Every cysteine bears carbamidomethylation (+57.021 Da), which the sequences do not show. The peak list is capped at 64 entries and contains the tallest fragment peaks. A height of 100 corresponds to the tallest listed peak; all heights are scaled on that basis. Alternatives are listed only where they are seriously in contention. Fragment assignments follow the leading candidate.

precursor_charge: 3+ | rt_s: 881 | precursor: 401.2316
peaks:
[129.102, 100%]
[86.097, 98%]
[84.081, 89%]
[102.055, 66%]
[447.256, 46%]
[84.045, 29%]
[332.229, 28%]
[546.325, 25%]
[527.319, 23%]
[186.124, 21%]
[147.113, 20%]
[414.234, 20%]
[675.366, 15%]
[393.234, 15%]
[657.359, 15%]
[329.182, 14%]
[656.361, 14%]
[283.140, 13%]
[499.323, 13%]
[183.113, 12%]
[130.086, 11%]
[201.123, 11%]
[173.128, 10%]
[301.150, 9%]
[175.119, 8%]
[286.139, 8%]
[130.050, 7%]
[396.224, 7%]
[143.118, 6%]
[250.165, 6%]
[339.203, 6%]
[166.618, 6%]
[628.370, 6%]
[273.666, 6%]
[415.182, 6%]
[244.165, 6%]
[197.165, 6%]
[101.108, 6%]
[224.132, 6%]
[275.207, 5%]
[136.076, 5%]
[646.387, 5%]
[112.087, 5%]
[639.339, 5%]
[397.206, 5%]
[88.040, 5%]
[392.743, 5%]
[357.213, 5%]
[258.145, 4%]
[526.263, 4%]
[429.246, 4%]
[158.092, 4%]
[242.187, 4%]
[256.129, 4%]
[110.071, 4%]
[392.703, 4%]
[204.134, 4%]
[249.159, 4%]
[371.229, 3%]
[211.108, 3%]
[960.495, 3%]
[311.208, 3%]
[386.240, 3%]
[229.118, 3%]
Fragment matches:
y1 +K	147.11
y2 +K	275.21
y3 +G	332.23
y3(2+)	166.62
y4 +D	447.26
y4(2+)	224.13
y5 +V	546.33
y5(2+)	273.67
y6 +E	675.37
y9 +N(deam)GI	960.50
b2 +KL	242.19
b3 +N(deam)	357.21
b4 +G	414.23
b5 +I	527.32
b6 +E	656.36
y1-18	129.10
y1-17	130.09
y4-18	429.25
y6-18	657.36
y6-18(2+)	329.18
b3-18	339.20
b4-18	396.22
b4-17	397.21
b6-17	639.34
a1	101.11
a4	386.24
a5	499.32
a6	628.37
int. GK	186.12
int. LN(deam)-28	201.12
int. LN(deam)	229.12
int. LN(deam)G	286.14
int. DGK	301.15
int. N(deam)GIE	415.18
immonium E-18	84.05
immonium K-17	84.08
immonium L/I	86.10
immonium D	88.04
immonium E	102.06
What it could be:
* KLN(deam)GIEVDGKK 99%
Intensity explained: 83%
Backbone bonds with an ion: 9 of 10
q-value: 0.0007
Organism: Acetivibrio thermocellus
Measured neutral mass: 1200.673 Da
Stretches of unproven order: K1-L2

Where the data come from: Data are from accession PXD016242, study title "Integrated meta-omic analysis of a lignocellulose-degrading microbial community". The protease here was trypsin. Peptides were fragmented with HCD and the spectra were recorded on Q Exactive.